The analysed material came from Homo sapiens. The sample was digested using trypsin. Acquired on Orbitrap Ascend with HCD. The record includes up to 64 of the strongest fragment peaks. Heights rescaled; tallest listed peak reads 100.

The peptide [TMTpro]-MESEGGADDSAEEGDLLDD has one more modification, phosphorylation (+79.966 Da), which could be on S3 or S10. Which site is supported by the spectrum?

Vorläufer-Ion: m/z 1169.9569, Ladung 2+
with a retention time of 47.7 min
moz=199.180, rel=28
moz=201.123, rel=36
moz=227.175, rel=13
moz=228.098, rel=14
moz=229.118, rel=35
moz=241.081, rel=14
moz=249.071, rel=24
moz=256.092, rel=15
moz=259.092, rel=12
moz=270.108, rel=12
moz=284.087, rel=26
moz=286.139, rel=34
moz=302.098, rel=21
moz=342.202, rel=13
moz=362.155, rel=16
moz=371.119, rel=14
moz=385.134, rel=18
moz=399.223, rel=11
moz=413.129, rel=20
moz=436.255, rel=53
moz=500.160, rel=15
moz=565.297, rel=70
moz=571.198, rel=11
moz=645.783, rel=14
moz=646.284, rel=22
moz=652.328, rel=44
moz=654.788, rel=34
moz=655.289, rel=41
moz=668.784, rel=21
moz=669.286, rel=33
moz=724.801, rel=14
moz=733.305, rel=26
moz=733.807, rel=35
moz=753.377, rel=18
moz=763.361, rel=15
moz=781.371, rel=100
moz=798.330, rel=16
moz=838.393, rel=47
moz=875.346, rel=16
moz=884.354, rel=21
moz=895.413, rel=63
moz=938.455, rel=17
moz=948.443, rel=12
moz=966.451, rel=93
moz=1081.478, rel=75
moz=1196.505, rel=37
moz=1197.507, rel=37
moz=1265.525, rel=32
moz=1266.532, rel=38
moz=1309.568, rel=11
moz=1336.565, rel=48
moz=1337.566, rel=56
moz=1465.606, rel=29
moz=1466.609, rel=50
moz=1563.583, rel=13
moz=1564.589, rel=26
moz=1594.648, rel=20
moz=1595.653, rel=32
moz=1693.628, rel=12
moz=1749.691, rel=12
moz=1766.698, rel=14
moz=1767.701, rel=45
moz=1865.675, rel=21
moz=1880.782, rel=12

The modification resides on S10; written in full, [TMTpro]-MESEGGADDS[Phospho]AEEGDLLDD. ion(s): b(4) at 781.371, b(7) at 966.451 and b(8) at 1081.478 | fits: S10 | does not fit: S3.

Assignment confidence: 0.99
Peak identities: y(2) (249.071), y(3) (362.155), b(1) (436.255), b(2) (565.297), b(3) (652.328), b(4) (781.371), b(5) (838.393), b(6) (895.413), b(7) (966.451), b(8) (1081.478), b(9) (1196.505), b(12) (1563.583), b(4)-H2O (763.361), b(7)-H2O (948.443), b(10)-H3PO4 (1265.525), b(11)-H3PO4 (1336.565), b(12)-H3PO4 (1465.606), b(13)-H3PO4 (1594.648), b(15)-H3PO4 (1766.698), a(4) (753.377), a(7) (938.455), int LL-CO (199.180), int DL-CO (201.123), int LL (227.175), int DL (229.118), int EE-H2O (241.081), int EE (259.092), int GDL (286.139), int ADD (302.098), int DLL (342.202), int GDLL (399.223), b(9) M+1 (1197.507), b(10)-H3PO4 M+1 (1266.532), b(11)-H3PO4 M+1 (1337.566), b(12)-H3PO4 M+1 (1466.609), b(13)-H3PO4 M+1 (1595.653)